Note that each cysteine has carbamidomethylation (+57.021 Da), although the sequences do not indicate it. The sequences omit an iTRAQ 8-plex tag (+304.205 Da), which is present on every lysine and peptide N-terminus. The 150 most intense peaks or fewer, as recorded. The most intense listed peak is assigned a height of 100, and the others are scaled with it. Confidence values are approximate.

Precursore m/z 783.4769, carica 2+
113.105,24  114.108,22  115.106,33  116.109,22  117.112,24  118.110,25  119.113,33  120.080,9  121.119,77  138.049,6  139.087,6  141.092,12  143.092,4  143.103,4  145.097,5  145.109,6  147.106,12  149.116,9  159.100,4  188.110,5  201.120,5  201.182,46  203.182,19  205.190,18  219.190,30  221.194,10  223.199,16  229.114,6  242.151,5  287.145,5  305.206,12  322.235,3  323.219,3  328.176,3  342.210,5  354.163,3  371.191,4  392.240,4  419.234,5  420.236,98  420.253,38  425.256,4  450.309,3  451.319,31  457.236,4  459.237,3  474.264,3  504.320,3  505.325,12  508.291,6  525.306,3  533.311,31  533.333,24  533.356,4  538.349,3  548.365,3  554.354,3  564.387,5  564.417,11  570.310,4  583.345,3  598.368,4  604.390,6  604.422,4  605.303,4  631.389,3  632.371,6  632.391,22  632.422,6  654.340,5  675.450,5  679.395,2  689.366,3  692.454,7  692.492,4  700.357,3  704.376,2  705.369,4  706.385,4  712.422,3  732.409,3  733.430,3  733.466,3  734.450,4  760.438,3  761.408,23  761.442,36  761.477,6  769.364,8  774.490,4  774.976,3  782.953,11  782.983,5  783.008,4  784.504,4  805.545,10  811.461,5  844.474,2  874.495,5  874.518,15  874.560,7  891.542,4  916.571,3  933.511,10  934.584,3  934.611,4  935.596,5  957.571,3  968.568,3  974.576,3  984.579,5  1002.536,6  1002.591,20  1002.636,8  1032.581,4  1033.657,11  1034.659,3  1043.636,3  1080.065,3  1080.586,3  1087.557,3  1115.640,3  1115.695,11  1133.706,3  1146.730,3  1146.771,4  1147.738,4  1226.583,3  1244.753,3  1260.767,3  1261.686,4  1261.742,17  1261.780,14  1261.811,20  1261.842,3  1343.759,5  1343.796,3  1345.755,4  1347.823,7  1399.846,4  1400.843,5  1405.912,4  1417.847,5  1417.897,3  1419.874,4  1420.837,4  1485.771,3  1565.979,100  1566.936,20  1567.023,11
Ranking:
#1 DIVELQLK (0.50)
#2 DLVELQIK (0.50)
The I/L forms fit the peaks equally well.
What each peak is, assuming the first: 451.319 = y_1, 692.454 = y_3, 805.545 = y_4, 934.584 = y_5, 1033.657 = y_6, 1146.730 = y_7, 420.236 = b_1, 533.333 = b_2, 632.391 = b_3, 761.442 = b_4, 874.518 = b_5, 1002.591 = b_6, 1115.640 = b_7, 916.571 = y_5-H2O, 984.579 = b_6-H2O, 392.240 = a_1, 505.325 = a_2, 604.390 = a_3, 774.490 = precursor-H2O²⁺, 774.976 = precursor-NH3²⁺, 1565.979 = precursor, 371.191 = internal-ELQ, 113.105 = tag reporter, 114.108 = tag reporter, 115.106 = tag reporter, 116.109 = tag reporter, 117.112 = tag reporter, 118.110 = tag reporter, 119.113 = tag reporter, 121.119 = tag reporter, 1034.659 = y_6 13C

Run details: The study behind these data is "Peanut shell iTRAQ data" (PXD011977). The sample was prepared from Arachis hypogaea. Conditions of this sample: run type: fraction series; material: shell; extract: high-pH reversed-phase peptide fraction; itraq channels: mixed treatment conditions. Protein cleavage by trypsin. Analysis was carried out on TripleTOF 5600.